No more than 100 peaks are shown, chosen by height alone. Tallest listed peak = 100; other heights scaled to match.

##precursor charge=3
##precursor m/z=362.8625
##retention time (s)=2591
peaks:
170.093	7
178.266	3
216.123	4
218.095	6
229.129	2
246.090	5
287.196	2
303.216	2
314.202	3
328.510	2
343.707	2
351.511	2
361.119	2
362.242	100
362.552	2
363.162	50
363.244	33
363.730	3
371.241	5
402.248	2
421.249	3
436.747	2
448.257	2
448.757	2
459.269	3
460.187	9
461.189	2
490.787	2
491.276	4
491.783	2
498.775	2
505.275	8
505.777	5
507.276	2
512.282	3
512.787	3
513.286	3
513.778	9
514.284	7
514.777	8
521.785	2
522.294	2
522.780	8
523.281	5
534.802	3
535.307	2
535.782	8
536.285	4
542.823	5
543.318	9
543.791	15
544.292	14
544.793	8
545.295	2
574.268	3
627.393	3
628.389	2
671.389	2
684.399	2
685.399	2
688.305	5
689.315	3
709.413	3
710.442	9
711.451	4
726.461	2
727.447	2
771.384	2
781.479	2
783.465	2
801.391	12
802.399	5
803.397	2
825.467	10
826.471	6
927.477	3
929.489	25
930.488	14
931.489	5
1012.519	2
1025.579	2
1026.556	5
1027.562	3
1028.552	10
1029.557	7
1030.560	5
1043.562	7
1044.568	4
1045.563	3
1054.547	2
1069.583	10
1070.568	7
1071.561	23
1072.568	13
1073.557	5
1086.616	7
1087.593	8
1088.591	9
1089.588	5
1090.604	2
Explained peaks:
929.489	c8
543.791	parent 2+
544.292	parent 2+ 13C
930.488	c8 13C
801.391	c7
825.467	z7
710.442	z6
460.187	b4
544.793	parent 2+ 13C2
218.095	a2
826.471	z7 13C
688.305	c6
802.399	c7 13C
931.489	c8 13C2
246.090	b2
711.451	z6+H
574.268	c5
627.393	y5
689.315	c6 13C
314.202	y5 2+
421.249	y7 2+
726.461	y6
287.196	z2
461.189	b4 13C
545.295	parent 2+ 13C3
361.119	b3
803.397	c7 13C2
303.216	y2
Potential peptides: {"NMDVPNIKR": 0.99}
PTMs: none; Theoretical neutral mass: 1085.5652 Da; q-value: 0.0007; Precursor neutral mass: 1085.566 Da; Residues whose order the peaks leave open: N1-M2

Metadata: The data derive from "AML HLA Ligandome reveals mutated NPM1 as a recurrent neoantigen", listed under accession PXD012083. Species: Homo sapiens. Protease: none. For these spectra the fragmentation method was EThcD.